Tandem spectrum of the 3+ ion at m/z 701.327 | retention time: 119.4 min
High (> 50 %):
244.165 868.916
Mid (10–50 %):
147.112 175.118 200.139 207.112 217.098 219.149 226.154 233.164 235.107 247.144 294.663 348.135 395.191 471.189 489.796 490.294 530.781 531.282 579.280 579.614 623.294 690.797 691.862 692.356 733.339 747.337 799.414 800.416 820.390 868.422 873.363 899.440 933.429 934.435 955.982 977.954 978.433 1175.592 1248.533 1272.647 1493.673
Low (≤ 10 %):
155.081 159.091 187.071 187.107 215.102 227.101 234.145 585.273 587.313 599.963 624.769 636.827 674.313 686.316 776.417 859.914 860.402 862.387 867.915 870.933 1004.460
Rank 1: FSMPGFKGEGPEVDMNLPK and a sodium ion in place of a proton (+21.982 Da), position not fixed by the fragments
Assignment confidence: 40%
Fragment assignments:
| m/z | ion |
|---|---|
| 147.112 | y1 |
| 207.112 | a2 |
| 217.098 | b2-H2O |
| 226.154 | y2-H2O |
| 235.107 | b2 |
| 244.165 | y2 |
| 348.135 | b3-H2O |
| 579.614 | y16+++ |
| 623.294 | y17+++ |
| 820.390 | y15++ |
| 859.914 | y16-H2O++ |
| 860.402 | y16-NH3++ |
| 868.916 | y16++ |
| 873.363 | b16++ |
| 934.435 | y17++ |
| 977.954 | y18++ |
| 978.433 | b18++ |

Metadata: The study's record names Homo sapiens and Mus musculus. Protease: trypsin. Mass spectrometer used: Q Exactive.